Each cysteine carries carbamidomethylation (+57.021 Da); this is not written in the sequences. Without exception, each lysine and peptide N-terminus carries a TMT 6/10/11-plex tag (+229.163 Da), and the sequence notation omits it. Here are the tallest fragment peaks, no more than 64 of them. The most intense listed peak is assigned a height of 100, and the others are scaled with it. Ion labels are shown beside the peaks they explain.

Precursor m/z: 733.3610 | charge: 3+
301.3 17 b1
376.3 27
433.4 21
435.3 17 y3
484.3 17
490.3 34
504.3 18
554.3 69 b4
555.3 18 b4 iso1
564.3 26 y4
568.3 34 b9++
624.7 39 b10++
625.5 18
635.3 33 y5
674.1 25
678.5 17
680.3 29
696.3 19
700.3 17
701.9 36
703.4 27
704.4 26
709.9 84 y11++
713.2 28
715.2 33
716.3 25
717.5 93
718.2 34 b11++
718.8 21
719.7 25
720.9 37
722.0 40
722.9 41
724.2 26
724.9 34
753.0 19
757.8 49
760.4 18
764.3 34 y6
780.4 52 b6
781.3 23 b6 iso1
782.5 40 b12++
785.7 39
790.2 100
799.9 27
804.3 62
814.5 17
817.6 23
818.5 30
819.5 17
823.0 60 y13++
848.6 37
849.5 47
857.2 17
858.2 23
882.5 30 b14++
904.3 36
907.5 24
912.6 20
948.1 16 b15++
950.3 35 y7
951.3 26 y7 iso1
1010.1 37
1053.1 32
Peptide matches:
1. APGVPEPEELWEAEMER (confidence 0.99)
Modified residues: only the fixed ones | Elemental formula: C94[13C]4H149N22[15N]O32S | Monoisotopic mass: 2197.0564 Da | Intensity explained: 33% | Bonds covered: 10 of 16 | From protein: Transmembrane channel-like protein 8 (TMC8, Q8IU68) | Protein positions: 12-28 | Measured neutral mass: 2197.061 Da | Stretches of unproven order: P2-V4, P5-E6, P7-E9, E16-R17

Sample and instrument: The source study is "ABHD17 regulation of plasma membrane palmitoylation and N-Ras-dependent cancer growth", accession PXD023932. Organism: Homo sapiens. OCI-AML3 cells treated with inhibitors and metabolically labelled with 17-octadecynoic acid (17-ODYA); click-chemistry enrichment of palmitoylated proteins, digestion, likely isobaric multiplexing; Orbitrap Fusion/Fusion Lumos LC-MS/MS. The sample: strain: OCI-AML3; material: cells. The proteins underwent trypsin digestion. Precursors were fragmented using CID. The fragment scans are low resolution (about ±0.5 m/z).